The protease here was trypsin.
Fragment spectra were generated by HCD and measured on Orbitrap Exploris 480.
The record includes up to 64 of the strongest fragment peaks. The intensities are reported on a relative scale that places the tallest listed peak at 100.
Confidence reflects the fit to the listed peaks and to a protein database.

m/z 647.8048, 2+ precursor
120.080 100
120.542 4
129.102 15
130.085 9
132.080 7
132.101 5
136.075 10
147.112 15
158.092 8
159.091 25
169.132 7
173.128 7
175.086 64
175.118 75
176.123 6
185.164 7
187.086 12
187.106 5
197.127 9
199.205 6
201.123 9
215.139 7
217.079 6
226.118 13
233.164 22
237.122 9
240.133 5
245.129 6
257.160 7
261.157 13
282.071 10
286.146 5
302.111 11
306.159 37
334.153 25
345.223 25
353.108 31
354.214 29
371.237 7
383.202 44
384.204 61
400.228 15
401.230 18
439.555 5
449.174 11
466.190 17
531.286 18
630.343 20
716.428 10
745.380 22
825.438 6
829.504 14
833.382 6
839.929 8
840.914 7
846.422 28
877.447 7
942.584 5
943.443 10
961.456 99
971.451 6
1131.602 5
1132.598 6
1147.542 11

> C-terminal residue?
Arginine, written R.

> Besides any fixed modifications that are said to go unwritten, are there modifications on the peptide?
No.

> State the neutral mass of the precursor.
The neutral mass is 1293.595 Da, from (m/z − 1.00728) × 2.

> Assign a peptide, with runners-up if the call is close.
FWDTVDADGLR (prob. 99%)

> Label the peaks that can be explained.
[(175.118, "y1"), (345.223, "y3"), (531.286, "y5"), (745.380, "y7"), (846.422, "y8"), (961.456, "y9"), (1147.542, "y10"), (334.153, "b2"), (449.174, "b3"), (158.092, "y1-NH3"), (943.443, "y9-H2O"), (306.159, "a2"), (173.128, "int(TV-CO)"), (201.123, "int(TV)"), (217.079, "int(DT)"), (302.111, "int(WD)"), (120.080, "imm F"), (159.091, "imm W"), (176.123, "y1+i")]

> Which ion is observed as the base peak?
The peak at m/z 120.080 is the ion imm F, which here means the immonium ion of phenylalanine.

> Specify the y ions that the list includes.
y1, y3, y5, y7, y8, y9 and y10.

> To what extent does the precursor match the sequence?
Theoretical m/z 647.8068; mass error -3.0 ppm.

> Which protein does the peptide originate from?
Lysine-specific histone demethylase 1B homolog (amx-1, Q21988), residues 656 to 666.